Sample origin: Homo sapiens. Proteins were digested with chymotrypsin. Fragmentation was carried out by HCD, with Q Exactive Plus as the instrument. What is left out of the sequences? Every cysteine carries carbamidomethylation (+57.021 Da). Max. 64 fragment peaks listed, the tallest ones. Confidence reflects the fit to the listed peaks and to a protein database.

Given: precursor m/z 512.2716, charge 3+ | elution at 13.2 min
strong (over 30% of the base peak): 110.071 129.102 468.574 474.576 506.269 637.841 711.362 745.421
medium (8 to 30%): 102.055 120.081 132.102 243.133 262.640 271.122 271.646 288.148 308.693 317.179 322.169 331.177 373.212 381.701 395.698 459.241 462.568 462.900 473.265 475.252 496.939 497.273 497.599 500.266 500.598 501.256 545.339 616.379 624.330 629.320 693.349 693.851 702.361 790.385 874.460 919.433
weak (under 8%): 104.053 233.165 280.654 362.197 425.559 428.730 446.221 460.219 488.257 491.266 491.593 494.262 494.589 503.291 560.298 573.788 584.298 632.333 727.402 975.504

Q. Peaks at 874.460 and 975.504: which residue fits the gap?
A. Peak-to-peak difference 101.044; matches threonine (T), residue mass 101.048.

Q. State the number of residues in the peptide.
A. It has 13 residues.

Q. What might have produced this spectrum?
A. MRGKSTEEARKEL, confident

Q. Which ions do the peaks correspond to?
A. 132.10 is y1, 545.34 is y4, 616.38 is y5, 308.69 is y5++, 745.42 is y6, 373.21 is y6++, 874.46 is y7, 975.50 is y8, 488.26 is y8++, 624.33 is y11++, 288.15 is b2, 473.27 is b4, 560.30 is b5, 280.65 is b5++, 331.18 is b6++, 790.39 is b7, 395.70 is b7++, 919.43 is b8, 460.22 is b8++, 573.79 is b10++, 637.84 is b11++, 702.36 is b12++, 243.13 is y2-H2O, 727.40 is y6-H2O, 428.73 is y7-H2O++, 271.12 is b2-NH3, 271.65 is b5-H2O++, 322.17 is b6-H2O++, 629.32 is b11-NH3++, 693.35 is b12-H2O++, 693.85 is b12-NH3++, 317.18 is a3, 506.27 is precursor-H2O+++, 446.22 is int(KSTE), 102.06 is E immonium, 104.05 is M immonium